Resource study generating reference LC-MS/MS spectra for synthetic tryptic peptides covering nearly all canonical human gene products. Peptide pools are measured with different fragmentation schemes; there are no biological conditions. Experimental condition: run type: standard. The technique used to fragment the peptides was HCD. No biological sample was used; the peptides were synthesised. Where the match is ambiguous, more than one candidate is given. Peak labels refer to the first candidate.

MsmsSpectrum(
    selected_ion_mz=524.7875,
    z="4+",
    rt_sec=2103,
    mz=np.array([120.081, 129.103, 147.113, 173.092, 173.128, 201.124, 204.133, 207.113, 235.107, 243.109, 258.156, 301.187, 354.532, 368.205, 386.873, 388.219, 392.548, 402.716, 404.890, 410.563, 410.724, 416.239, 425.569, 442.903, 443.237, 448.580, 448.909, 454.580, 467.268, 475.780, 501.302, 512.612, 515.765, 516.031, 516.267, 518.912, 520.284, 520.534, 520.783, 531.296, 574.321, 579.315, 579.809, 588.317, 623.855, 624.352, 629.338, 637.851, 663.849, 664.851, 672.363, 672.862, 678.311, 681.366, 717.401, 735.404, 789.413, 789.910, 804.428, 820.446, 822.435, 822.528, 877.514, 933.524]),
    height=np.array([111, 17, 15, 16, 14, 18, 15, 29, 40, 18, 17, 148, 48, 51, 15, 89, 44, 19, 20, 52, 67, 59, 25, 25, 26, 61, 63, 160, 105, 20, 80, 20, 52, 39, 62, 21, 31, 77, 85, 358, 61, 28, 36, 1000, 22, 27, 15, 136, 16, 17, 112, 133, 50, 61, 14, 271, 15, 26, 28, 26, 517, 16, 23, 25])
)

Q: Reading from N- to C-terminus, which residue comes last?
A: Lysine (K)

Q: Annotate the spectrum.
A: y1 +K = 147.113, y2 +G = 204.133, y3 +P = 301.187, y4 +S = 388.219, y5 +L = 501.302, y7 +FS = 735.404, y7^2+ = 368.205, y8 +S = 822.435, b2 +TR = 258.156, b7 = 820.446, b7^2+ = 410.724, b8 +L = 933.524, b8^2+ = 467.268, b9^2+ +Q = 531.296, b9^3+ = 354.532, b10^2+ +N = 588.317, b10^3+ = 392.548, b11^2+ +V = 637.851, b11^3+ = 425.569, b12^2+ +S = 681.366, b12^3+ = 454.580, y1-H2O = 129.103, y8-H2O = 804.428, y8-H2O^2+ = 402.716, b10-H2O^2+ = 579.315, b10-NH3^2+ = 579.809, b11-NH3^2+ = 629.338, b12-H2O^2+ = 672.363, b14-H2O^2+ = 789.413, b14-NH3^2+ = 789.910, parent-H2O^4+ = 520.284, parent-NH3^4+ = 520.534, internal SL-CO = 173.128, internal SL = 201.124, internal SF-CO = 207.113, internal SF = 235.107, internal QN = 243.109, immonium F = 120.081, parent-NH3^4+ 13C = 520.783, b12-H2O^2+ 13C = 672.862

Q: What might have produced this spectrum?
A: TRPHTQVLQNVSFSLSPGK
Assignment confidence: 99%